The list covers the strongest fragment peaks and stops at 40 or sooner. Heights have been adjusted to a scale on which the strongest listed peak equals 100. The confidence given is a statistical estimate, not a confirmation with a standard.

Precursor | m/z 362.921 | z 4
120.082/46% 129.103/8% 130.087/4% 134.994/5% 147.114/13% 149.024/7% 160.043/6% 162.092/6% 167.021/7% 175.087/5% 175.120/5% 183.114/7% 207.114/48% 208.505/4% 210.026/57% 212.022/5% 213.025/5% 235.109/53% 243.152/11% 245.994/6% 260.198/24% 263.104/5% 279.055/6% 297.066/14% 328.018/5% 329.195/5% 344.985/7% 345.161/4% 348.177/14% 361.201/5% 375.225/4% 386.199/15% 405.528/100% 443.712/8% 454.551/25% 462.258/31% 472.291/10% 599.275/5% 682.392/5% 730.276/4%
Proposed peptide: SFGDRDGGGDRGPR
Chance of being right: 99%
Chemical formula: C57H89N23O22; Explained intensity: 56%; Bonds covered: 8 of 13; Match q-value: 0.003; Measured neutral mass: 1447.655 Da; Stretches of unproven order: G3-D4, G7-D10, G12-P13
Annotation:
120.082/46%[imm F] 129.103/8%[unknown] 130.087/4%[unknown] 134.994/5%[unknown] 147.114/13%[unknown] 149.024/7%[unknown] 160.043/6%[unknown] 162.092/6%[unknown] 167.021/7%[unknown] 175.087/5%[unknown] 175.120/5%[y1] 183.114/7%[unknown] 207.114/48%[a2] 208.505/4%[unknown] 210.026/57%[unknown] 212.022/5%[unknown] 213.025/5%[unknown] 235.109/53%[b2] 243.152/11%[y4(2+)] 245.994/6%[unknown] 260.198/24%[unknown] 263.104/5%[unknown] 279.055/6%[unknown] 297.066/14%[unknown] 328.018/5%[unknown] 329.195/5%[y3] 344.985/7%[unknown] 345.161/4%[unknown] 348.177/14%[y10(3+)] 361.201/5%[unknown] 375.225/4%[unknown] 386.199/15%[y8(2+)] 405.528/100%[y12(3+)] 443.712/8%[y9(2+)] 454.551/25%[y13(3+)] 462.258/31%[unknown] 472.291/10%[unknown] 599.275/5%[y12-NH3(2+)] 682.392/5%[unknown] 730.276/4%[unknown]

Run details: Enzymatic digestion was performed using trypsin. Spectra from Q Exactive.